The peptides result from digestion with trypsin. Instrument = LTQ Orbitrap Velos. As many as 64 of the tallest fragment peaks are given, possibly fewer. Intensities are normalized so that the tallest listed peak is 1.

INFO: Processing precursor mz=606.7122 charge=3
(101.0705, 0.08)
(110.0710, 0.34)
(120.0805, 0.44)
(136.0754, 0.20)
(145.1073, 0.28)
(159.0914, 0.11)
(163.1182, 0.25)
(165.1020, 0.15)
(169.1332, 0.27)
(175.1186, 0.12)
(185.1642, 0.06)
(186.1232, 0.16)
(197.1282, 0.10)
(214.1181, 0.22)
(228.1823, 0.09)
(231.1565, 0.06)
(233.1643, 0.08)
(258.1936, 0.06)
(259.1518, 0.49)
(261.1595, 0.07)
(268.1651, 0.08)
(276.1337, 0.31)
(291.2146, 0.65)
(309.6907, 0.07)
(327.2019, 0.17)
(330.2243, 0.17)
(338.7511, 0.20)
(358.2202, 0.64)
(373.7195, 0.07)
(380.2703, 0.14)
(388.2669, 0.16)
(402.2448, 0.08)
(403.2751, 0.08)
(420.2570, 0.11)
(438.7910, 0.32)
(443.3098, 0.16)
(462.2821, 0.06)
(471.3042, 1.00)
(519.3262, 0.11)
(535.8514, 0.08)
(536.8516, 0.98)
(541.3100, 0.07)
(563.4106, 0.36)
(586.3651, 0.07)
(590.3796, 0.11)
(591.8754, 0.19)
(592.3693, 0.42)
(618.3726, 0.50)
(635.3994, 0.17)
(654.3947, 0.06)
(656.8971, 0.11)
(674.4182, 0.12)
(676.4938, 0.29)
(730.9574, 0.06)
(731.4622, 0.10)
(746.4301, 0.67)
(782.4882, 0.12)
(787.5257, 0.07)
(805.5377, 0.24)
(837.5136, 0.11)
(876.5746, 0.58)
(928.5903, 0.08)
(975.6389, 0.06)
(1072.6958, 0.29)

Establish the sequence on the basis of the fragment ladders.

Taking the precursor at m/z 606.7122 with its charge of 3+, we get a neutral mass of 1817.115 Da.

y series, C-terminal end first, starting from the mass of water plus a proton (19.018):
y1 291.2146: +272.1968 = K(+144.10)
y2 563.4106: +272.1960 = K(+144.10)
y3 676.4938: +113.0832 = L/I
y4 805.5377: +129.0439 = E
y5 876.5746: +71.0369 = A
y6 975.6389: +99.0643 = V
y7 1072.6958: +97.0569 = P
Step from the last y ion to MH+: 745.43 = a gap that this step does not resolve

With a proton (1.007) as the starting point, the b ladder from the N-terminus reads:
b1 259.1518: +258.1445 = N with the terminal +144.10
b2 358.2202: +99.0684 = V
b3 471.3042: +113.0840 = L/I
b4 618.3726: +147.0684 = F
b5 746.4301: +128.0575 = Q

Result: [+144.1021]-NVIFQPVAELK[+144.1021]K[+144.1021], 1817.114 Da (calculated). The mass differences alone cannot distinguish L from I.

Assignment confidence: confident, 99%
Peak identities: y1 = 291.2146 | y2 = 563.4106 | y3 = 676.4938 | y3^2 = 338.7511 | y4 = 805.5377 | y4^2 = 403.2751 | y5 = 876.5746 | y5^2 = 438.7910 | y6 = 975.6389 | y7 = 1072.6958 | y7^2 = 536.8516 | y9^2 = 674.4182 | y10^2 = 730.9574 | b1 = 259.1518 | b2 = 358.2202 | b3 = 471.3042 | b4 = 618.3726 | b5 = 746.4301 | y4-H2O = 787.5257 | y8-H2O^2 = 591.8754 | y8-NH3^2 = 592.3693 | a1 = 231.1565 | a2 = 330.2243 | a3 = 443.3098 | a4 = 590.3796 | int. PV-CO = 169.1332 | int. PV = 197.1282 | int. IF-CO = 233.1643 | int. IF = 261.1595 | int. PVA = 268.1651 | int. FQ = 276.1337 | int. AELK[+144.1021] = 586.3651 | int. PVAELK[+144.1021] = 782.4882 | Imm-Q = 101.0705 | Imm-F = 120.0805 | cleaved tag = 145.1073 | y10^2 13C = 731.4622